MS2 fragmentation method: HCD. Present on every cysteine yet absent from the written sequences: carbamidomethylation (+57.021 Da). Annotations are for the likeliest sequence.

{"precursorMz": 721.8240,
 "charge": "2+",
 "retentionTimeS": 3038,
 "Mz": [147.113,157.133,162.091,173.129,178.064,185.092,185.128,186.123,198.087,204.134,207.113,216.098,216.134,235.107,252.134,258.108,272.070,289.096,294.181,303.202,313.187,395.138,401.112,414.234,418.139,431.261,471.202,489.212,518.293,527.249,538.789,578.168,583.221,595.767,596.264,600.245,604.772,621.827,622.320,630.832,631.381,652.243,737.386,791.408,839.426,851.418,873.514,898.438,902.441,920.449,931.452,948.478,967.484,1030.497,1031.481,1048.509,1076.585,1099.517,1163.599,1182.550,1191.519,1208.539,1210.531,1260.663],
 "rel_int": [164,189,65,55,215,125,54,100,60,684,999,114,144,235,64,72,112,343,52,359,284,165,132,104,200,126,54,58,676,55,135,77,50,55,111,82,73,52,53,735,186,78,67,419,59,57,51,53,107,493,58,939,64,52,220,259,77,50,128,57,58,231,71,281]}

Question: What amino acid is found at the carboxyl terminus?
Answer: K = lysine.

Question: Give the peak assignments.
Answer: 147.113 (y1), 186.123 (y2-H2O), 198.087 (int SQ-H2O), 204.134 (y2), 207.113 (a2), 216.098 (int SQ), 235.107 (b2), 258.108 (int QE), 289.096 (int CQ), 303.202 (y3), 395.138 (b3), 414.234 (y4-NH3), 418.139 (int CQE), 431.261 (y4), 489.212 (int CISQ), 518.293 (y5), 578.168 (int CQEC), 595.767 (y10-H2O++), 596.264 (y10-NH3++), 604.772 (y10++), 631.381 (y6), 652.243 (b5), 791.408 (y7), 902.441 (y8-H2O), 920.449 (y8), 1030.497 (y9-H2O), 1031.481 (y9-NH3), 1048.509 (y9), 1191.519 (y10-NH3), 1208.539 (y10)

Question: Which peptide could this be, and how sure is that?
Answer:
1. SFCQECISQVGK - 0.99